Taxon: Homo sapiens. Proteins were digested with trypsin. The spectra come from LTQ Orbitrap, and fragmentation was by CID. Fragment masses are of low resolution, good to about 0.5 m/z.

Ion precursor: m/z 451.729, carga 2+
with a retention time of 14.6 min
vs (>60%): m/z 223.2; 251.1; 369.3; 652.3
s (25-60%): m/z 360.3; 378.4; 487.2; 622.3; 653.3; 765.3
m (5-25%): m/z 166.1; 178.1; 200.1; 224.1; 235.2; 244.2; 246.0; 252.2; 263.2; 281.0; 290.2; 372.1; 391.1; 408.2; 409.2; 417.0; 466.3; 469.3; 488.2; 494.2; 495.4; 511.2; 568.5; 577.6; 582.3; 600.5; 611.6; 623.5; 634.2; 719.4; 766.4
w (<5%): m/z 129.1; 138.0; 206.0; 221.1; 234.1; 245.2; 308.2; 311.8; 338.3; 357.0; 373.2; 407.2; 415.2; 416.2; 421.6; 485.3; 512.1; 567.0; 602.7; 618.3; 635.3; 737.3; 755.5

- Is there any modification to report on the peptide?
  No, there is none to report.

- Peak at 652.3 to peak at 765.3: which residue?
  Gap 113.0: leucine or isoleucine (L/I), residue mass 113.1.

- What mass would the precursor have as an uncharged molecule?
  It comes to 901.443 Da, via (m/z − 1.00728) × 2.

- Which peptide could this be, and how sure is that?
  HIGWKDF, firm

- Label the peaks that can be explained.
  y1 +F = 166.1 | y2 +D = 281.0 | y3 +K = 409.2 | y5 +GW = 652.3 | y6 +I = 765.3 | b2 +HI = 251.1 | b3 +G = 308.2 | b4 +W = 494.2 | b5 +K = 622.3 | b6 +D = 737.3 | b6++ = 369.3 | y2-H2O = 263.2 | y3-H2O = 391.1 | y5-H2O = 634.2 | b3-H2O = 290.2 | b6-H2O = 719.4 | a2 = 223.2 | a4 = 466.3 | b4 13C = 495.4 | b5 13C = 623.5 | y5 13C = 653.3 | y6 13C = 766.4

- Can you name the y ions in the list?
  y1, y2, y3, y5 and y6.